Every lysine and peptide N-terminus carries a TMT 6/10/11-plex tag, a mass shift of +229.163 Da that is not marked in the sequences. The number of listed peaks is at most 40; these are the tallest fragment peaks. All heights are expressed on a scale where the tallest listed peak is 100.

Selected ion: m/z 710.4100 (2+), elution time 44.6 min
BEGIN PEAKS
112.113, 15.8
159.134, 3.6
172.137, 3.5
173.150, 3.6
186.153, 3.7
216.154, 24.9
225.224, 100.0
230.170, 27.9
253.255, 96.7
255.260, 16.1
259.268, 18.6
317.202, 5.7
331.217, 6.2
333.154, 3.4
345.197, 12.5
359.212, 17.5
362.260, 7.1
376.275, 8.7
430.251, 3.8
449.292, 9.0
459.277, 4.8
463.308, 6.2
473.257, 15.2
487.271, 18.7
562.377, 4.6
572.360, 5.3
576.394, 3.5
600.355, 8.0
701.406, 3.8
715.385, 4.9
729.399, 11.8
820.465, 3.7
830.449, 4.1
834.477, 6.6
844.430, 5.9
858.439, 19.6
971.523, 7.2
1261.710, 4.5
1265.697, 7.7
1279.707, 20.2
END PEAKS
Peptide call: DQIEELSK (probable)
Chemical formula: C56[13C]8H108N12[15N]2O21
Calculated monoisotopic mass: 1418.8023 Da
Error: +2.2 ppm
Explained intensity: 18%
Backbone bonds with an ion: 7 of 7
From protein: Provicilin (P02854)
Location: 217-224
Taxon: Pisum sativum
Measured neutral mass: 1418.805 Da
Order not shown by the fragments: none
Annotation:
BEGIN PEAKS
112.113, 15.8 "unassigned"
159.134, 3.6 "unassigned"
172.137, 3.5 "unassigned"
173.150, 3.6 "unassigned"
186.153, 3.7 "unassigned"
216.154, 24.9 "unassigned"
225.224, 100.0 "unassigned"
230.170, 27.9 "intact tag"
253.255, 96.7 "unassigned"
255.260, 16.1 "unassigned"
259.268, 18.6 "unassigned"
317.202, 5.7 "a1"
331.217, 6.2 "unassigned"
333.154, 3.4 "unassigned"
345.197, 12.5 "b1"
359.212, 17.5 "unassigned"
362.260, 7.1 "unassigned"
376.275, 8.7 "y1"
430.251, 3.8 "unassigned"
449.292, 9.0 "unassigned"
459.277, 4.8 "unassigned"
463.308, 6.2 "y2"
473.257, 15.2 "b2"
487.271, 18.7 "unassigned"
562.377, 4.6 "unassigned"
572.360, 5.3 "unassigned"
576.394, 3.5 "y3"
600.355, 8.0 "unassigned"
701.406, 3.8 "parent-H2O^2+"
715.385, 4.9 "b4"
729.399, 11.8 "unassigned"
820.465, 3.7 "unassigned"
830.449, 4.1 "unassigned"
834.477, 6.6 "y5"
844.430, 5.9 "b5"
858.439, 19.6 "unassigned"
971.523, 7.2 "unassigned"
1261.710, 4.5 "unassigned"
1265.697, 7.7 "unassigned"
1279.707, 20.2 "unassigned"
END PEAKS

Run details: Organism(s): Lathyrus oleraceus subsp. oleraceus. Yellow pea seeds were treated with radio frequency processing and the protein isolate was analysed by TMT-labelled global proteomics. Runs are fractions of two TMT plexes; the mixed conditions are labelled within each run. Experimental condition: material: seed protein isolate. The proteins had been digested by trypsin. Acquired on Q Exactive.